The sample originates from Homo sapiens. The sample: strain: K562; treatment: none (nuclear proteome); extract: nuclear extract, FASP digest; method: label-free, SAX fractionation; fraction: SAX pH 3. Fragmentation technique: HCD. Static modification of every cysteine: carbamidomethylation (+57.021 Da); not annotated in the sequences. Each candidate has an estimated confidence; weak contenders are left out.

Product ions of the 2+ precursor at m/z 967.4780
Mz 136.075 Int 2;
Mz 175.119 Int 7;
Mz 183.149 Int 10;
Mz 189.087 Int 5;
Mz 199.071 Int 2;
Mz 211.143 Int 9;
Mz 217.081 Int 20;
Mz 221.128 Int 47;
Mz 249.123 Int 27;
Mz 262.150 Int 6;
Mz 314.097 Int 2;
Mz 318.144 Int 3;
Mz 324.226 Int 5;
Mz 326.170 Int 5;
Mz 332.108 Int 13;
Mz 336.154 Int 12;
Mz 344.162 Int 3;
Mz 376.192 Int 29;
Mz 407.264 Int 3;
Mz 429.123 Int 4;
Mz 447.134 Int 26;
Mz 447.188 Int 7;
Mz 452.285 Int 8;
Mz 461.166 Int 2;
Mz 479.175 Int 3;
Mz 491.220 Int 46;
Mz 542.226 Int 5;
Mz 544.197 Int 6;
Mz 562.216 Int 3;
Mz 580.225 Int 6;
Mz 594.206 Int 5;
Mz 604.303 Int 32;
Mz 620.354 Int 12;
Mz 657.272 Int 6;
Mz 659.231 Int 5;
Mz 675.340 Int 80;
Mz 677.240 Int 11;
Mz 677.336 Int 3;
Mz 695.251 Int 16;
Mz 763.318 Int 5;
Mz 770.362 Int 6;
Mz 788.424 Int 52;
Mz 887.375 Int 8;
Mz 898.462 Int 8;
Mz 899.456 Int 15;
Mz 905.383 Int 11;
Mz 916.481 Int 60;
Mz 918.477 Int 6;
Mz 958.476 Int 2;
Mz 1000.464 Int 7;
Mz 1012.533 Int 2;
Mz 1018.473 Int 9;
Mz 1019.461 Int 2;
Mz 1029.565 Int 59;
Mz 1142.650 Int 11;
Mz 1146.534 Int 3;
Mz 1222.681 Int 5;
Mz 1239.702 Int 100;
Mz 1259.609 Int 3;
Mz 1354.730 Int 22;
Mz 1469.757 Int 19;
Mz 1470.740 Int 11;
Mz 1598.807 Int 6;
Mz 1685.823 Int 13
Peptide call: TFSEDDPILQIAIDNSR [secure]
Modified residues: none
Molecular formula: C83H132N22O31
Precursor mass error: -0.7 ppm
From protein: Nuclear pore complex protein Nup155 (NUP155, O75694)
Measured neutral mass: 1932.941 Da
Order not shown by the fragments: T1-F2
Fragment annotation: 1239.702 is y11 | 675.340 is y6 | 916.481 is y8 | 1029.565 is y9 | 788.424 is y7 | 221.128 is a2 | 491.220 is y4 | 604.303 is y5 | 376.192 is y3 | 249.123 is b2 | 447.134 is internal SEDD | 1354.730 is y12 | 217.081 is internal SE | 1469.757 is y13 | 695.251 is b6 | 899.456 is y8-NH3 | 1685.823 is y15 | 332.108 is internal SED | 620.354 is y11²⁺ | 336.154 is b3 | 905.383 is b8 | 677.240 is b6-H2O | 1142.650 is y10 | 183.149 is internal PI-CO | 1018.473 is b9 | 211.143 is internal PI | 452.285 is internal PILQ | 887.375 is b8-H2O | 175.119 is y1 | 1000.464 is b9-H2O | 447.188 is b4-H2O | 1598.807 is y14 | 262.150 is y2 | 580.225 is b5 | 324.226 is internal PIL | 189.087 is internal SE-CO | 1222.681 is y11-NH3 | 326.170 is internal DPI | 1146.534 is b10 | 562.216 is b5-H2O | 479.175 is internal FSED | 318.144 is b3-H2O | 1259.609 is b11 | 314.097 is internal SED-H2O | 1012.533 is y9-NH3 | 958.476 is prec-H2O²⁺ | 199.071 is internal SE-H2O